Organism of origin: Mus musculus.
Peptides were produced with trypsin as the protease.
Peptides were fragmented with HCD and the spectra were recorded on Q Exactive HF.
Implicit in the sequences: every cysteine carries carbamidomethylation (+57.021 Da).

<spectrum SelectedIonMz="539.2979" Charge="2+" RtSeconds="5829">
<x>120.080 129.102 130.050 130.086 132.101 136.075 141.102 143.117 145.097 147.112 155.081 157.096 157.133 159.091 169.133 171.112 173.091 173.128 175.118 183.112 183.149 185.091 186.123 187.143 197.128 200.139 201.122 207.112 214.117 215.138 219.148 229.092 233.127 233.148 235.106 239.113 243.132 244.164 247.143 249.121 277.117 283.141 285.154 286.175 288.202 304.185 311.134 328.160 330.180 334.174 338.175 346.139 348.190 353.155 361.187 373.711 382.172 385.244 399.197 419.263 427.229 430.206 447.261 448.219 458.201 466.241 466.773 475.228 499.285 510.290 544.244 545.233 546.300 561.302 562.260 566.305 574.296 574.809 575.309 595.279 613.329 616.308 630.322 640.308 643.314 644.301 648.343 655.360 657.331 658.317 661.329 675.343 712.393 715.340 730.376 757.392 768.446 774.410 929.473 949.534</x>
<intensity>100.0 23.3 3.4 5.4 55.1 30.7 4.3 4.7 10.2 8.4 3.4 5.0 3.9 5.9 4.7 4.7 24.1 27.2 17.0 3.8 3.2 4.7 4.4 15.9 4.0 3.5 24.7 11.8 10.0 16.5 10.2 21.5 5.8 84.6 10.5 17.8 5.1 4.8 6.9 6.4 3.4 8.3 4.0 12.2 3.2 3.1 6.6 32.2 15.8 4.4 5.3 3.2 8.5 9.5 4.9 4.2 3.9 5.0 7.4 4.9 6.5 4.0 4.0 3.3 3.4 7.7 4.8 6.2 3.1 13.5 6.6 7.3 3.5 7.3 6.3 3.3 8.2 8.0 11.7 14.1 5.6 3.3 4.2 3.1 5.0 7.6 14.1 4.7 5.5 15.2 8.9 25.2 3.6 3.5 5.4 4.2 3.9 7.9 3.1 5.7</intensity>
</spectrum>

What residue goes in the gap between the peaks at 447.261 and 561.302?
Between the peaks lies a gap of 114.041, matching asparagine (N), for which the residue mass is 114.043.

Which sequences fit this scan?
ISFVNNVATL
Conf.: 99%

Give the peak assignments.
ion	m/z
immonium F	120.080
y1	132.101
int(VA-CO)	143.117
int(AT-CO)	145.097
int(AT-H2O)	155.081
int(VA)	171.112
int(AT)	173.091
a2	173.128
b2-H2O	183.112
int(VN-CO)	186.123
b2	201.122
int(SF-CO)	207.112
int(VN)	214.117
y2-H2O	215.138
int(FV-CO)	219.148
int(NN)	229.092
y2	233.148
int(SF)	235.106
int(FV)	247.143
int(NVA)	285.154
y3-H2O	286.175
y3	304.185
int(VNN)	328.160
b3-H2O	330.180
int(SFV)	334.174
b3	348.190
int(FVN)	361.187
y4-H2O	385.244
int(NNVA)	399.197
a4	419.263
int(VNNV)	427.229
b4	447.261
int(SFVN)	448.219
int(FVNN)	475.228
y5-H2O	499.285
b5	561.302
y6-H2O	613.329
b6-H2O	657.331
b6-NH3	658.317
b6	675.343
y7-H2O	712.393
b7-NH3	757.392
b7	774.410
b9-NH3	929.473

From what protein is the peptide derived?
Titin (Ttn, A2ASS6), residues 6547 to 6556.

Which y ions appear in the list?
y1, y2 and y3.

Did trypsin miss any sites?
No site was missed.